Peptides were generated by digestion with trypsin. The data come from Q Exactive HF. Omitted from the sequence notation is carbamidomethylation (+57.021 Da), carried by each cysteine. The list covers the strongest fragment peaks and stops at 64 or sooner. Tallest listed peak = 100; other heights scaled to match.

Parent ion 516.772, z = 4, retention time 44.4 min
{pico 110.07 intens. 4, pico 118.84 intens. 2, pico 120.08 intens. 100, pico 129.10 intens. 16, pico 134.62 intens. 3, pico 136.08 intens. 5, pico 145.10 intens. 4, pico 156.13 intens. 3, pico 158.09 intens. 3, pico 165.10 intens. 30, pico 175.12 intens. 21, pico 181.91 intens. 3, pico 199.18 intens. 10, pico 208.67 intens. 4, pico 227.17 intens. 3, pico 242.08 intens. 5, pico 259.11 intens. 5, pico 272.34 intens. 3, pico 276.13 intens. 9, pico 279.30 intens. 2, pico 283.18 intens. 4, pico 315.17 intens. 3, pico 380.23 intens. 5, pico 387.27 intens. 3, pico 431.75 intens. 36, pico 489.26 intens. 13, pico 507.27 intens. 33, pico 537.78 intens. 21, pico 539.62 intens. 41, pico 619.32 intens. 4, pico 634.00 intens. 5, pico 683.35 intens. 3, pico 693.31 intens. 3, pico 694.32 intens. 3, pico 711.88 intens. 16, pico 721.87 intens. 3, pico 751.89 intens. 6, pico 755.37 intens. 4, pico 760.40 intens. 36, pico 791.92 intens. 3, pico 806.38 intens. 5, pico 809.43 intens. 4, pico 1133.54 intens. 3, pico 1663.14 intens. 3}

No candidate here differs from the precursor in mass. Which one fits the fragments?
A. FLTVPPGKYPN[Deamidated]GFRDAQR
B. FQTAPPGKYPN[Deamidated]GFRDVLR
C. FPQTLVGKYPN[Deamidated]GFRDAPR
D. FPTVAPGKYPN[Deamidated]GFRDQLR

FQTAPPGKYPN[Deamidated]GFRDVLR (B). How many b and y ions does each candidate match? 1 for A, 12 for B, 1 for C and 1 for D.

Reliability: confident, 99%
Ions assigned: y(1) (175.12) | y(3) (387.27) | y(7)²⁺ (431.75) | y(8)²⁺ (489.26) | y(9)²⁺ (537.78) | y(10)²⁺ (619.32) | y(11)²⁺ (683.35) | y(12)²⁺ (711.88) | y(13)²⁺ (760.40) | y(13)³⁺ (507.27) | y(14)³⁺ (539.62) | b(2) (276.13) | y(1)-NH3 (158.09) | y(13)-NH3²⁺ (751.89) | b(2)-NH3 (259.11) | b(8)-H2O (809.43) | int. PGK (283.18) | int. PPGK (380.23) | imm. F (120.08) | imm. Y (136.08)